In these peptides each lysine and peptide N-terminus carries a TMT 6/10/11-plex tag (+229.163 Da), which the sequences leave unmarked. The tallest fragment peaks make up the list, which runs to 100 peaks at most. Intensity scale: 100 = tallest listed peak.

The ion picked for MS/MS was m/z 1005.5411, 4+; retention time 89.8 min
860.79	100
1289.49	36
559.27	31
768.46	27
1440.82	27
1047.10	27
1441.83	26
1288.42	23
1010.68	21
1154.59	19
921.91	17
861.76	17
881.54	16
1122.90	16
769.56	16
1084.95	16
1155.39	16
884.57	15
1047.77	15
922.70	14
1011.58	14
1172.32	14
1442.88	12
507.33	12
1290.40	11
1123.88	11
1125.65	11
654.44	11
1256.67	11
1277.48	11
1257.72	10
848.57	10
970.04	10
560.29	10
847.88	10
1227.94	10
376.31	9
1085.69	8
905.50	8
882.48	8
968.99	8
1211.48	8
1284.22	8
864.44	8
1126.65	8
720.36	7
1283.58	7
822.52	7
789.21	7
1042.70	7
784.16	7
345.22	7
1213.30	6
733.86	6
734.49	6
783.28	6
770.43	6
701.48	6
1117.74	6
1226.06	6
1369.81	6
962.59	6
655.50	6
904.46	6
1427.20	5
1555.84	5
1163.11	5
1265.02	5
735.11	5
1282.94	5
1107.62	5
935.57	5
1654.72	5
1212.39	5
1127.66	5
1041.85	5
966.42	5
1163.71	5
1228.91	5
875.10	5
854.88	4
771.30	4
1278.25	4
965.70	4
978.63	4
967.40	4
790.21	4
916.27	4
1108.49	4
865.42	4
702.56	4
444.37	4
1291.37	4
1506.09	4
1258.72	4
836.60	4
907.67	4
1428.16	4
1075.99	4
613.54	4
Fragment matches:
- 376.31: y(1)
- 507.33: y(2)
- 654.44: y(3)
- 768.46: y(4)
- 881.54: y(5)
- 1010.68: y(6)
- 1125.65: y(7)
- 1256.67: y(8)
- 1369.81: y(9)
- 1440.82: y(10)
- 1555.84: y(11)
- 1163.11: y(16)^2
- 1227.94: y(17)^2
- 1277.48: y(18)^2
- 345.22: b(1)
- 444.37: b(2)
- 559.27: b(3)
- 701.48: b(5)
- 864.44: b(6)
- 847.88: b(11)^2
- 968.99: b(13)^2
- 860.79: b(17)^3
- 884.57: b(18)^3
- 921.91: b(19)^3
- 1084.95: b(23)^3
- 1122.90: b(24)^3
- 1107.62: y(7)-H2O
- 560.29: b(3) iso1
- 655.50: y(3) iso1
- 769.56: y(4) iso1
- 865.42: b(6) iso1
- 882.48: y(5) iso1
- 1011.58: y(6) iso1
- 1108.49: y(7)-H2O iso1
- 1126.65: y(7) iso1
- 1257.72: y(8) iso1
- 1441.83: y(10) iso1
Proposed peptide: DVDAAYMNKVELEAKVDALMDEINFMK
Probability correct: 99%
Not ruled out: n/a
Modifications: only the fixed ones
Elemental formula: C167[13C]16H296N36[15N]4O53S3
Calculated monoisotopic mass: 4018.1277 Da
Error: +1.9 ppm
Share of listed intensity explained: 52%
Cleavages seen: 20 of 26
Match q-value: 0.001
Protein: Keratin, type II cytoskeletal 5 (KRT5, P13647)
Position in protein: 278-304
Observed mass: 4018.135 Da
Residues the ladder does not order: M7-K9, L12-E13, A14-V16

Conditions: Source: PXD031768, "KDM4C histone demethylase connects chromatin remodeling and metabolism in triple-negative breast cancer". The sample was taken from Homo sapiens. Experimental condition: extract: KDM4C chromatin immunoprecipitation (RIME). Enzymatic digestion was performed using trypsin. Acquisition details: instrument LTQ Orbitrap Velos, fragmentation CID. Low-resolution MS/MS; allow 0.5 m/z on fragment masses.